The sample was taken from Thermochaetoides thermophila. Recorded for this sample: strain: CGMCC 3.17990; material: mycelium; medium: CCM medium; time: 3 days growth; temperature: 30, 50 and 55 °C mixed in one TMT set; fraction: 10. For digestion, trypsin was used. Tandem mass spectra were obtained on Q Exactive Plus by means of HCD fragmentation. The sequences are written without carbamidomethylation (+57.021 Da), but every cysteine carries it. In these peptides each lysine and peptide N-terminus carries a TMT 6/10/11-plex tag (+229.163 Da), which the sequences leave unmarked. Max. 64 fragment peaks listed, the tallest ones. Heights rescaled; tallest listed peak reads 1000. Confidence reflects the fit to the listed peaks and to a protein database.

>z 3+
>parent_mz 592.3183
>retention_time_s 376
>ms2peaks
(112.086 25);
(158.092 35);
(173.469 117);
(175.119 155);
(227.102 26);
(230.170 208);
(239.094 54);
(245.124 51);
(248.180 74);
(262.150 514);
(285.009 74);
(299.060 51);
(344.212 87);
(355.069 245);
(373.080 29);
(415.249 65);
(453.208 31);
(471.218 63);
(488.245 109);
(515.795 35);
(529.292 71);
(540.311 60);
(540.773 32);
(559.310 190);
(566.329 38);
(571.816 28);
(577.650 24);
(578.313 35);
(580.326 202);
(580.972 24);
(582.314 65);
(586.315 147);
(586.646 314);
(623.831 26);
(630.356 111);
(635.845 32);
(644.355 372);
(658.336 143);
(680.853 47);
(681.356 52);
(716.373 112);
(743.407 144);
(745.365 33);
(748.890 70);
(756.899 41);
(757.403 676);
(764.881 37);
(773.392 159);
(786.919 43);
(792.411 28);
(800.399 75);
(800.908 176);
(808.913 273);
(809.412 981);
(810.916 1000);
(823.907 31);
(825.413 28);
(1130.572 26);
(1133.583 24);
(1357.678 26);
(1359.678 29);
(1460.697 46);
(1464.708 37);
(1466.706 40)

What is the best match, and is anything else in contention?
NANESGKQPESR
Est. probability: 99%
Alternatives: none close

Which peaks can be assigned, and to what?
| m/z | ion |
|---|---|
| 175.119 | y1 |
| 262.150 | y2 |
| 488.245 | y4 |
| 515.795 | y7 2+ |
| 559.310 | y8 2+ |
| 623.831 | y9 2+ |
| 680.853 | y10 2+ |
| 716.373 | y11 2+ |
| 344.212 | b1 |
| 415.249 | b2 |
| 529.292 | b3 |
| 658.336 | b4 |
| 745.365 | b5 |
| 580.326 | b7 2+ |
| 644.355 | b8 2+ |
| 757.403 | b10 2+ |
| 158.092 | y1-NH3 |
| 245.124 | y2-NH3 |
| 471.218 | y4-NH3 |
| 571.816 | b7-NH3 2+ |
| 635.845 | b8-NH3 2+ |
| 748.890 | b10-NH3 2+ |
| 792.411 | b11-NH3 2+ |
| 586.315 | p-H2O 3+ |
| 586.646 | p-NH3 3+ |
| 227.102 | internal PE |
| 112.086 | imm. R-NH3 |
| 230.170 | cleaved tag |
| 681.356 | y10 2+ 13C |

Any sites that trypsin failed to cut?
1 left uncut: after K7.

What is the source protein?
HTH La-type RNA-binding domain-containing protein (CTHT_0009940, G0S0G5, Chaetomium thermophilum), residues 103 to 114.